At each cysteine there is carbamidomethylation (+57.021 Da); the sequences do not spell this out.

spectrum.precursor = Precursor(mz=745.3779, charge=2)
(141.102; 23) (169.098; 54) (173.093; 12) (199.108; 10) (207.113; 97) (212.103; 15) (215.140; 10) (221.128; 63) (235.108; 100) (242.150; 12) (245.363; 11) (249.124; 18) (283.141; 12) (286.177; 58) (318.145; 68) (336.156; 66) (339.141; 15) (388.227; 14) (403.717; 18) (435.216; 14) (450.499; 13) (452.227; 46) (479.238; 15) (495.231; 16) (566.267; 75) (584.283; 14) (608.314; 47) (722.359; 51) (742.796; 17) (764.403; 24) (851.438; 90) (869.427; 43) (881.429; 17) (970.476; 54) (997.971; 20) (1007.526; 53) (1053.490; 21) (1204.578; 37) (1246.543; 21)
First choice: YATFGVSGGHINPAV, 90%
Calculated monoisotopic mass: 1488.7361 Da; Precursor mass error: +3.4 ppm; Bonds covered: 6 of 14; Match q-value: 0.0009; Observed mass: 1488.741 Da; Order taken from the database: Y1-A2, G5-V6, G8-N12, P13-V15
Ion assignments: b2 235.11; a2 207.11; y9 851.44; b3-H2O 318.15; b3 336.16; internal TF-CO 221.13; y3 286.18; internal PA 169.10; y11 1007.53; b12 1204.58; y8 764.40; internal PA-CO 141.10; internal TF 249.12; internal NP 212.10; internal SGGH 339.14; internal NPA 283.14; internal AT 173.09

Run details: The study identifies MHC class II peptides from Francisella tularensis presented by mouse bone marrow-derived dendritic cells infected with the LVS strain or its dsbA deletion mutant, with lipopolysaccharide-stimulated uninfected cells as controls. It also compares the proteomes of in vitro cultured LVS and LVS dsbA mutant bacteria by label-free quantitation. These are peptides measured without any protease digest. MS used: Q Exactive.